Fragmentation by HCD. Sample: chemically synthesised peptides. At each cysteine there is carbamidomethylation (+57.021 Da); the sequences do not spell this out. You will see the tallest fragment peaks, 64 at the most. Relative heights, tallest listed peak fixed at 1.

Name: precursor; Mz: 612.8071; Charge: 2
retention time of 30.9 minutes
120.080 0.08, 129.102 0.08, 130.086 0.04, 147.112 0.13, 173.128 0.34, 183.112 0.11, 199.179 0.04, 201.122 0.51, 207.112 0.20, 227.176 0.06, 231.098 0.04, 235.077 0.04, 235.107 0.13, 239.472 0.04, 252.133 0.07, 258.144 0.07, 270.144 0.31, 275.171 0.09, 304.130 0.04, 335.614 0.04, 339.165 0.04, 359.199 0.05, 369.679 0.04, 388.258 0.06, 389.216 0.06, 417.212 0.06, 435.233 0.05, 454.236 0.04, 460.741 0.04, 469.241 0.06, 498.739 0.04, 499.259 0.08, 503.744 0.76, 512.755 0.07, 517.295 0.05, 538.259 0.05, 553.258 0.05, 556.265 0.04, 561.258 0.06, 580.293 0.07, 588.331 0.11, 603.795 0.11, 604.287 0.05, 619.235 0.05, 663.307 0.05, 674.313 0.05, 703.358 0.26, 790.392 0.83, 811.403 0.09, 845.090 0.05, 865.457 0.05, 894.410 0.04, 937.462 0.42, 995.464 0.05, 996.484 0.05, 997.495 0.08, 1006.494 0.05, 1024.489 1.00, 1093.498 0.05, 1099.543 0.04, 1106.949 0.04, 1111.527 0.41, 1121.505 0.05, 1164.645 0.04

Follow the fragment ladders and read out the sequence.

The precursor ion (m/z 612.8071, charge 2+) has a neutral mass of 1223.600 Da.

y ions in order from the C-terminus, measured from water plus a proton (19.018):
y1 147.112: +128.094 = K
y2 275.171: +128.059 = Q
y3 388.258: +113.087 = L/I
y4 517.295: +129.037 = E
y5 588.331: +71.036 = A
y6 703.358: +115.027 = D
y7 790.392: +87.034 = S
y8 937.462: +147.070 = F
y9 1024.489: +87.027 = S
y10 1111.527: +87.038 = S
From: last y ion; to: whole peptide (MH+); difference: 113.08 = L/I

The peptide assignment is LSSFSDAEIQK, for which the calculated mass is 1223.603 Da. The steps do not tell L from I, so the letters chosen there are not shown by the ladders.

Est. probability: 0.99
Assignments:
ion	m/z
imm(F)	120.08
y1-H2O+	129.10
y1-NH3+	130.09
y1+	147.11
a2+	173.13
b2-H2O+	183.11
b2+	201.12
internal SF-CO	207.11
internal SF	235.11
y2-NH3+	258.14
b3-H2O+	270.14
y2+	275.17
y3+	388.26
b4-H2O+	417.21
y8++	469.24
y9-H2O++	503.74
y9++	512.76
y4+	517.30
y10++	556.27
y5+	588.33
parent-H2O++	603.80
parent-NH3++	604.29
y6+	703.36
y7+	790.39
y8+	937.46
y9-H2O+	1006.49
y9+	1024.49
y10-H2O+	1093.50
y10+	1111.53